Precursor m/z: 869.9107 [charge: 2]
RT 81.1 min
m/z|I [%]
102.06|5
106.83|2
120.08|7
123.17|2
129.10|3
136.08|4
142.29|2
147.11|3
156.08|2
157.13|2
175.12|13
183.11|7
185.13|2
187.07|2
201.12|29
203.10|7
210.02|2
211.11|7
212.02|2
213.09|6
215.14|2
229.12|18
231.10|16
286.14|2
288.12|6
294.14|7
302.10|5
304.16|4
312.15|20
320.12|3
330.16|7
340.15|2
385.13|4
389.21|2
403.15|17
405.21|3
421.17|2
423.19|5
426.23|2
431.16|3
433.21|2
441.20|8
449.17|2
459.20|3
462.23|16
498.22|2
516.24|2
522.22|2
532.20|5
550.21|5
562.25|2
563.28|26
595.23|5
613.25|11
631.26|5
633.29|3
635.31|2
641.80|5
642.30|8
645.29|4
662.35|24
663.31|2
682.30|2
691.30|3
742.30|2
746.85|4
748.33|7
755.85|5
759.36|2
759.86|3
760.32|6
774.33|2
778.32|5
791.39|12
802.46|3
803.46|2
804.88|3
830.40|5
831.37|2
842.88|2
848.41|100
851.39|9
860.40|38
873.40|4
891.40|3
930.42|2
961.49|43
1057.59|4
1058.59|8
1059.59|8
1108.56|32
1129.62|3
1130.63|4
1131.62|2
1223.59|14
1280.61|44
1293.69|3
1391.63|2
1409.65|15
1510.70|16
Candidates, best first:
1. EVTEGDFLGEVTGTER - firm, 99%
Modified residues: none | Monoisotopic mass: 1737.8057 Da | Share of listed intensity explained: 73% | Bonds covered: 14 of 15 | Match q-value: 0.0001 | Protein match: Thioredoxin domain-containing protein (AXG93_815s1360, A0A176W1I8)
Ion assignments: 175.12 y1; 304.16 y2; 405.21 y3; 462.23 y4; 563.28 y5; 662.35 y6; 791.39 y7; 848.41 y8; 961.49 y9; 1108.56 y10; 1223.59 y11; 1280.61 y12; 1409.65 y13; 1510.70 y14; 755.85 y14++; 229.12 b2; 330.16 b3; 459.20 b4; 631.26 b6; 778.32 b7; 891.40 b8; 830.40 y8-H2O; 1391.63 y13-H2O; 746.85 y14-H2O++; 211.11 b2-H2O; 312.15 b3-H2O; 441.20 b4-H2O; 498.22 b5-H2O; 613.25 b6-H2O; 760.32 b7-H2O; 873.40 b8-H2O; 930.42 b9-H2O; 102.06 a1; 201.12 a2; 187.07 internal EG; 203.10 internal TE-CO; 213.09 internal TE-H2O; 231.10 internal TE; 286.14 internal GEV; 288.12 internal TEG; 302.10 internal EGD; 320.12 internal GDF; 403.15 internal TEGD; 433.21 internal GDFL; 449.17 internal EGDF; 120.08 imm F

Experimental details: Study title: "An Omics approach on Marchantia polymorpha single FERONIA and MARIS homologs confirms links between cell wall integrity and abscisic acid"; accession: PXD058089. The sample derives from Marchantia polymorpha. The study compares Marchantia polymorpha knock-down mutants of the FERONIA homolog (Mpfer-1) and the MARIS homolog (Mpmri-1) with wild-type Tak-1 and Tak-2 by transcriptomics and proteomics. It asks how these cell wall integrity components regulate defense and abscisic acid responses. Thalli with rhizoids ground, urea/DTT extraction, chloroform-methanol precipitation, trypsin digest; pooled library SCX StageTip fractionation; EASY-nLC 1200 C18 nanoLC, Q Exactive Plus, data-dependent Top15 HCD. Recorded for this sample: run type: fraction series; material: thallus with rhizoids; pooled conditions: Tak-1, Tak-2, Mpfer-1, Mpmri-1; extract: strong cation exchange fractionation; fraction: SCX fraction 5. Digestion protease: trypsin. The instrument was Q Exactive Plus, and the fragmentation method was HCD.